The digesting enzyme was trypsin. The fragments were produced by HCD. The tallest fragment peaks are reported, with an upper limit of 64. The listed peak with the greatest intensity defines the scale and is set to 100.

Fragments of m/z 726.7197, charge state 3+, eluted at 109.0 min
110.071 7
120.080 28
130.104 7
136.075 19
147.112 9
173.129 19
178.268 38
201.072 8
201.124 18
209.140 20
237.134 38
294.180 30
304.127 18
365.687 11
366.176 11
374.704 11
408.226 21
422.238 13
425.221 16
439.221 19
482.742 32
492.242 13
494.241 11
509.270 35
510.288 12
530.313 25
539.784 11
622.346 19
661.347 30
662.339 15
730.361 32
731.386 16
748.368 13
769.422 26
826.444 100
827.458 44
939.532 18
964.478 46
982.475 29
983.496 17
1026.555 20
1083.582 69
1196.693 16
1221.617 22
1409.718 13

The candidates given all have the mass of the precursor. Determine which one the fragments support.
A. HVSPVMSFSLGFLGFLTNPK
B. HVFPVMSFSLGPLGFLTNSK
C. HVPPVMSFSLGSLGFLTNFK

HVPPVMSFSLGSLGFLTNFK, candidate C. b and y ion matches: 3 for A, 2 for B and 16 for C.

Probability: 99%
Interpreted peaks:
- 110.071: imm(H)
- 120.080: imm(F)
- 147.112: y1+
- 173.129: internal SL-CO
- 201.124: internal SL
- 209.140: a2+
- 237.134: b2+
- 294.180: y2+
- 365.687: b7-H2O++
- 408.226: y3+
- 425.221: internal PPVM
- 439.221: b8-H2O++
- 482.742: b9-H2O++
- 492.242: y4-NH3+
- 509.270: y4+
- 530.313: b5+
- 622.346: y5+
- 661.347: b6+
- 730.361: b7-H2O+
- 748.368: b7+
- 769.422: y6+
- 826.444: y7+
- 939.532: y8+
- 964.478: b9-H2O+
- 982.475: b9+
- 1026.555: y9+
- 1083.582: y10+
- 1221.617: b12-H2O+
- 1409.718: b14+